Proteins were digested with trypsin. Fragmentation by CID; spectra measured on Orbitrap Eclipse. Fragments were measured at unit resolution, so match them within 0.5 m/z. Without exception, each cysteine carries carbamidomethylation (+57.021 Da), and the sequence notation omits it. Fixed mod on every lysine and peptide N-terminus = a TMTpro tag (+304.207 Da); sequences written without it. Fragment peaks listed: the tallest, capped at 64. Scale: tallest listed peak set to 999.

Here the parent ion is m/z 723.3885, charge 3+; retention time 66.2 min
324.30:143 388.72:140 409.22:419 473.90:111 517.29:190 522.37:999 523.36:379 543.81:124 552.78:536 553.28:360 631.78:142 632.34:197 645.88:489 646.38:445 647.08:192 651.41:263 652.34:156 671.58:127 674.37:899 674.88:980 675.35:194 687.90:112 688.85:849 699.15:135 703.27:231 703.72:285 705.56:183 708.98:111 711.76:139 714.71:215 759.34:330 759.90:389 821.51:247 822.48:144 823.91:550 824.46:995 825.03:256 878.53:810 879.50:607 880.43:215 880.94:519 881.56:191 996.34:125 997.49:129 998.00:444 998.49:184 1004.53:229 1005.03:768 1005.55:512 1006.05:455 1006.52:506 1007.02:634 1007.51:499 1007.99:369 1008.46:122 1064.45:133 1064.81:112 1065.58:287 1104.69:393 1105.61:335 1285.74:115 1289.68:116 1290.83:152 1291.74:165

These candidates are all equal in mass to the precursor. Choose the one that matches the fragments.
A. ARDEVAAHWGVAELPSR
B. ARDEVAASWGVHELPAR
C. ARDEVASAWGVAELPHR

C
Matched ions (b and y): 6 for A, 13 for B and 20 for C.

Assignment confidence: very high, 99%
Peak annotations:
y(4) 522.37
b(10)²⁺ 674.37
y(8) 878.53
b(13)²⁺ 823.91
b(8)²⁺ 552.78
b(14)²⁺ 880.94
b(9)²⁺ 645.88
b(16)²⁺ 998.00
y(3) 409.22
b(8) 1104.69
b(12)²⁺ 759.90
y(4) 13C 523.36
b(8) 13C 1105.61
y(5) 651.41
y(7) 821.51
b(7)²⁺ 517.29
b(9) 1290.83
y(7) 13C 822.48
b(3)²⁺ 324.30
b(4)²⁺ 388.72
y(9) 1064.45
b(8)-H2O²⁺ 543.81
b(6)²⁺ 473.90